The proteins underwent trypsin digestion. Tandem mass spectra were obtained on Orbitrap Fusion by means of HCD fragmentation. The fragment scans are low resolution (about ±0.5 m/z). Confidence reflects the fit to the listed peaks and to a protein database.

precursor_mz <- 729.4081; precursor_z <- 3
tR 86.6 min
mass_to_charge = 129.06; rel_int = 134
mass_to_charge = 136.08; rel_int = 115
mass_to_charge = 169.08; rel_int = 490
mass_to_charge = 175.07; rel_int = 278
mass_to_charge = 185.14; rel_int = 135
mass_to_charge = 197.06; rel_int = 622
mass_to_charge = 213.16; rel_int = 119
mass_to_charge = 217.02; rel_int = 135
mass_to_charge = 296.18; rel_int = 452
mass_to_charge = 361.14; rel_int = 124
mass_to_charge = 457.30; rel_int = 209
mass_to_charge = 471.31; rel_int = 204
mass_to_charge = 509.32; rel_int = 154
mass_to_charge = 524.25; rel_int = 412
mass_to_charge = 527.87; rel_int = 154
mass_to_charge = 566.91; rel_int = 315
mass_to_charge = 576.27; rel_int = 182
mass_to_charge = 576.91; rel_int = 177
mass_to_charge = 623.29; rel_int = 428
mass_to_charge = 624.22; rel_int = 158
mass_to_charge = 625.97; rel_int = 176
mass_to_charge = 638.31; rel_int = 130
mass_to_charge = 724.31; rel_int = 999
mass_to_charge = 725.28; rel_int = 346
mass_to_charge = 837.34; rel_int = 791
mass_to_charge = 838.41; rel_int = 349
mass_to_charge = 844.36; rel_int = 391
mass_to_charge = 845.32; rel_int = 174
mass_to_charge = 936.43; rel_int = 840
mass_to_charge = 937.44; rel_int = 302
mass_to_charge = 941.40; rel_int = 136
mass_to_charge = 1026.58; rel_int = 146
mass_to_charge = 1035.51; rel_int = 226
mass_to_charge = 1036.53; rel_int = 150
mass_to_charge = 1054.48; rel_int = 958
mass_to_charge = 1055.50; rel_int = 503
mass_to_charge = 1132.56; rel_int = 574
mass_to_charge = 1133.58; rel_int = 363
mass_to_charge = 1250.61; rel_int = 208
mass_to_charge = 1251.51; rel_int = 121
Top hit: TDSIEKGLPIPVVITVYADR
Probability correct: 0.99
PTMs: none
Chemical formula: C99H164N24O31
Precursor mass error: +1.4 ppm
Explained intensity: 77%
Backbone bonds with an ion: 12 of 19
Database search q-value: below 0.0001
Neutral mass: 2185.202 Da
Labelled peaks: 175.07 = y1 | 361.14 = y3 | 524.25 = y4 | 623.29 = y5 | 724.31 = y6 | 837.34 = y7 | 936.43 = y8 | 1035.51 = y9 | 1132.56 = y10 | 566.91 = y10 2+ | 217.02 = b2 | 844.36 = b8 | 941.40 = b9 | 471.31 = b9 2+ | 1054.48 = b10 | 527.87 = b10 2+ | 576.27 = b11 2+ | 1250.61 = b12 | 625.97 = b12 2+ | 136.08 = imm(Y) | 624.22 = y5 iso1 | 725.28 = y6 iso1 | 838.41 = y7 iso1 | 845.32 = b8 iso1 | 937.44 = y8 iso1 | 1055.50 = b10 iso1 | 1133.58 = y10 iso1 | 1251.51 = b12 iso1